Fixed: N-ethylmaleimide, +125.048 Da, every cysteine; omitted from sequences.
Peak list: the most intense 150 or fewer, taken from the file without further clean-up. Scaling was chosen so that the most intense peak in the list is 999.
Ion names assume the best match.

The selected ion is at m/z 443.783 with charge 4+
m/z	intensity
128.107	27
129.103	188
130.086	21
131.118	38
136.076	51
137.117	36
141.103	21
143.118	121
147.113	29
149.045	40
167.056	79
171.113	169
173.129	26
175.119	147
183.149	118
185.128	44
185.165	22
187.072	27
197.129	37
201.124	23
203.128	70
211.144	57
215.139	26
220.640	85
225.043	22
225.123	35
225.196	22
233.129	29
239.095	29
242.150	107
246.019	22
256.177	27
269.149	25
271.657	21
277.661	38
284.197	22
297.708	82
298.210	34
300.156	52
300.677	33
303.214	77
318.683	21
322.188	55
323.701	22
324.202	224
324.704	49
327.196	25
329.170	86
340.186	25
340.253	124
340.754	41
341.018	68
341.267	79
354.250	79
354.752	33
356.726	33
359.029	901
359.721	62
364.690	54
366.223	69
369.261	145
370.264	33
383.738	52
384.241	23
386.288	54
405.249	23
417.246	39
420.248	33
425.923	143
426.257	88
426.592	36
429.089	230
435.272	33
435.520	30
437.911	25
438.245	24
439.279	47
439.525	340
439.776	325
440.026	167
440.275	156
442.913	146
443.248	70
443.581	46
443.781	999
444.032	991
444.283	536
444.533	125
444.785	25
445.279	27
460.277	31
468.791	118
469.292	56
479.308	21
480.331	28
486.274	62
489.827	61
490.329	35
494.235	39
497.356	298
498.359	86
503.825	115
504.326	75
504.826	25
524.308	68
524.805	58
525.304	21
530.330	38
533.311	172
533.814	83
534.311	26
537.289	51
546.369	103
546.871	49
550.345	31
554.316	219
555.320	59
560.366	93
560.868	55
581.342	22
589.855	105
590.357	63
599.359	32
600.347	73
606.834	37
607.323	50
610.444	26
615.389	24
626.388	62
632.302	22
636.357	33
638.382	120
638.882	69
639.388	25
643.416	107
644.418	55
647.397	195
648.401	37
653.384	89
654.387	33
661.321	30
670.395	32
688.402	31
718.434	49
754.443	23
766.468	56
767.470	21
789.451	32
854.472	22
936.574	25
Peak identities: 175.119 = y1 +R, 303.214 = y2 +K, 220.640 = y3++ +H, 554.316 = y4 +N, 277.661 = y4++, 653.384 = y5 +V, 327.196 = y5++, 766.468 = y6 +L, 383.738 = y6++, 936.574 = y8 +GL, 468.791 = y8++, 533.311 = y9++ +E, 589.855 = y10++ +L, 638.382 = y11++ +P, 425.923 = y11+++, 256.177 = b2 +RV, 369.261 = b3 +I, 497.356 = b4 +K, 297.708 = b5++ +P, 354.250 = b6++ +L, 503.825 = b9++ +EGL, 560.366 = b10++ +L, 537.289 = y4-NH3, 269.149 = y4-NH3++, 636.357 = y5-NH3, 318.683 = y5-NH3++, 460.277 = y8-NH3++, 524.308 = y9-H2O++, 581.342 = y10-NH3++, 480.331 = b4-NH3, 341.267 = a3, 439.279 = prec-H2O++++, 439.525 = prec-NH3++++, 443.781 = prec++++, 284.197 = internal-GLL, 300.156 = internal-LEG, 340.186 = internal-PLE, 298.210 = b5++ 13C, 354.752 = b6++ 13C, 370.264 = b3 13C, 384.241 = y6++ 13C, 426.257 = y11+++ 13C, 426.592 = y11+++ 13C2, 439.776 = prec-NH3++++ 13C, 440.026 = prec-NH3++++ 13C2, 440.275 = prec-NH3++++ 13C3, 444.032 = prec++++ 13C, 444.283 = prec++++ 13C2, 444.533 = prec++++ 13C3, 469.292 = y8++ 13C, 498.359 = b4 13C, 504.326 = b9++ 13C, 504.826 = b9++ 13C2, 524.805 = y9-H2O++ 13C, 525.304 = y9-H2O++ 13C2, 533.814 = y9++ 13C, 534.311 = y9++ 13C2, 555.320 = y4 13C, 560.868 = b10++ 13C, 590.357 = y10++ 13C, 638.882 = y11++ 13C, 639.388 = y11++ 13C2, 654.387 = y5 13C, 767.470 = y6 13C
Likeliest peptide: RVIKPLEGLLVNHKR
Estimated confidence: secure
Lower-ranked matches: none found
Modifications: none
Calculated monoisotopic mass: 1771.0945 Da
Share of listed intensity explained: 57%
Backbone bonds with an ion: 12 of 14
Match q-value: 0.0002
Order not shown by the fragments: R1-V2, G8-L9

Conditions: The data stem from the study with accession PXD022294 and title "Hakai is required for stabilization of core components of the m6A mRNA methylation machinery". Sample origin: Drosophila melanogaster. Recorded for this sample: strain: S2R+; material: cells; silac mix: Hakai knockdown (heavy) vs lacZ control knockdown (light), forward. Proteolysis: trypsin. The measurements used Q Exactive Plus as the mass spectrometer and HCD for fragmentation.